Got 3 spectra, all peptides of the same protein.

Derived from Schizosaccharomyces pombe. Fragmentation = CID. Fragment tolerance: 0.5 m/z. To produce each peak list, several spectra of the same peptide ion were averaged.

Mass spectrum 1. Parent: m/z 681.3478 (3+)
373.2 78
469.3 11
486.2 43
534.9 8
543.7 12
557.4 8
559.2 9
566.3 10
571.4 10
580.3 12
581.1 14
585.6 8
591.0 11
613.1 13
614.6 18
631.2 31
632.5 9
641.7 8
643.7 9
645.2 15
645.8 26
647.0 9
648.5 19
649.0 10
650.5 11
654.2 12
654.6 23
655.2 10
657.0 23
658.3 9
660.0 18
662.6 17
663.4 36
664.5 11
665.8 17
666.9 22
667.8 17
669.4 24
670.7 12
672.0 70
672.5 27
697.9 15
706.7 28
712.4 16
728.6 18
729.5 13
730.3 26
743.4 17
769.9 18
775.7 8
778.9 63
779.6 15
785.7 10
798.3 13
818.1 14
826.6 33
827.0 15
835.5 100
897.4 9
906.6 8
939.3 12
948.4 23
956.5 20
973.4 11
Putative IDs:
#1 TETEAVVDQIDLNGALPEK	0.99
Explained peaks:
mz,ion
373.2,y3
486.2,y4
557.4,y5
956.5,y9
657.0,y12++
906.6,y17++
631.2,b6
730.3,b7
973.4,b9
743.4,b14++
778.9,b15++
835.5,b16++
826.6,b16-H2O++

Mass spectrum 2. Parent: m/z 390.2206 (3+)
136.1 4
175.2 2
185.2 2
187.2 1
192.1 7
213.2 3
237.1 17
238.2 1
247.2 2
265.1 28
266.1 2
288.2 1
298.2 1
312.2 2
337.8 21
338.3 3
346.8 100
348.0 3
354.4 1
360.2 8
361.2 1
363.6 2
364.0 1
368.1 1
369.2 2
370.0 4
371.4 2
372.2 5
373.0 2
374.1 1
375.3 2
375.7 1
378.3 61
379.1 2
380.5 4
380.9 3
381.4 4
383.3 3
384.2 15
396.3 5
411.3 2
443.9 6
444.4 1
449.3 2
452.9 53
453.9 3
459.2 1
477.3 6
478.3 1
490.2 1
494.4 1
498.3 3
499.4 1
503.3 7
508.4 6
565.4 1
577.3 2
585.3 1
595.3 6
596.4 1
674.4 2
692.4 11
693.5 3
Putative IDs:
#1 YTIVPPSVHR	0.99
Explained peaks:
mz,ion
498.3,y4
595.3,y5
692.4,y6
346.8,y6++
396.3,y7++
452.9,y8++
503.3,y9++
265.1,b2
378.3,b3
477.3,b4
577.3,y5-H2O
337.8,y6-H2O++
360.2,b3-H2O
237.1,a2
449.3,a4
384.2,parent-H2O+++
361.2,b3-H2O M+1
379.1,b3 M+1
478.3,b4 M+1
596.4,y5 M+1
693.5,y6 M+1

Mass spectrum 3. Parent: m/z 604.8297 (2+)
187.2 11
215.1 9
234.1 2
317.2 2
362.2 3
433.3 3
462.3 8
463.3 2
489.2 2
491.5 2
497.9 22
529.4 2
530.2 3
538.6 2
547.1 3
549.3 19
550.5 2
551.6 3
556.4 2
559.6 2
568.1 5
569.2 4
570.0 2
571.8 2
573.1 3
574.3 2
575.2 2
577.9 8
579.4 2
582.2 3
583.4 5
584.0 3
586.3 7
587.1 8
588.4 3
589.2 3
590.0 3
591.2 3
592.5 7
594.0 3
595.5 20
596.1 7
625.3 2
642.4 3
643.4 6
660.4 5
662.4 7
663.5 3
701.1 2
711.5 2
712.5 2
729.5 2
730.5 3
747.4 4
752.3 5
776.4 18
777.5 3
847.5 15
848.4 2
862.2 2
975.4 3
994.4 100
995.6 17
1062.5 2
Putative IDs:
#1 TIFANISDISK	0.99
Explained peaks:
mz,ion
234.1,y2
462.3,y4
549.3,y5
662.4,y6
776.4,y7
847.5,y8
994.4,y9
497.9,y9++
215.1,b2
362.2,b3
433.3,b4
660.4,b6
747.4,b7
1062.5,b10
530.2,b5-NH3
642.4,b6-H2O
643.4,b6-NH3
729.5,b7-H2O
187.2,a2
595.5,parent-H2O++
463.3,y4 M+1
663.5,y6 M+1
777.5,y7 M+1
848.4,y8 M+1
995.6,y9 M+1

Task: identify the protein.
Probable eukaryotic translation initiation factor 2 subunit beta (tif212, P56329).

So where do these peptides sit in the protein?
TETEAVVDQIDLNGALPEK (2-20), YTIVPPSVHR (195-204), TIFANISDISK (209-219).

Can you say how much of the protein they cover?
covered=40; length=321 residues; coverage=12%